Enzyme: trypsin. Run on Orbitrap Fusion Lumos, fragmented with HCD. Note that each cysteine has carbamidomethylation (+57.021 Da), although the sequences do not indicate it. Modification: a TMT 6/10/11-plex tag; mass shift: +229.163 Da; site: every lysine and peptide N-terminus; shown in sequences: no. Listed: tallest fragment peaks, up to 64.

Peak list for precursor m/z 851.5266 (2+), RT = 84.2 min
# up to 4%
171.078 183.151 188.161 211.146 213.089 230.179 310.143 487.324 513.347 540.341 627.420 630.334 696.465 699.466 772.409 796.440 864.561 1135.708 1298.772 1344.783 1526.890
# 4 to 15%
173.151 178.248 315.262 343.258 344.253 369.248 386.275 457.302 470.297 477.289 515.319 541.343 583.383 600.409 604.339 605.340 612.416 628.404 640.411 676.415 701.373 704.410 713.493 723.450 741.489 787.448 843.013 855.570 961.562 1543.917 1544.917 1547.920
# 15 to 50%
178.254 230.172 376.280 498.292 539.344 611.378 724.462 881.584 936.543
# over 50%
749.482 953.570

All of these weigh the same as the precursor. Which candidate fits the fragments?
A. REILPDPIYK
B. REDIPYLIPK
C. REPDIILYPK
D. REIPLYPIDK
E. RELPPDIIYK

(A)
b and y ions that find a matching peak: 10 for A, 4 for B, 6 for C, 4 for D and 5 for E.

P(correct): 99%
Labelled peaks: 183.151 (internal LP-CO), 211.146 (internal LP), 213.089 (internal PD), 230.172 (cleaved tag), 310.143 (internal PDP), 376.280 (y1), 386.275 (b1), 477.289 (b6^2+), 487.324 (a2), 498.292 (b2-NH3), 515.319 (b2), 539.344 (y2), 600.409 (a3), 611.378 (b3-NH3), 628.404 (b3), 713.493 (a4), 724.462 (b4-NH3), 741.489 (b4), 749.482 (y4), 843.013 (precursor-NH3^2+), 936.543 (b6-NH3), 953.570 (b6), 961.562 (y6), 1298.772 (y9-H2O)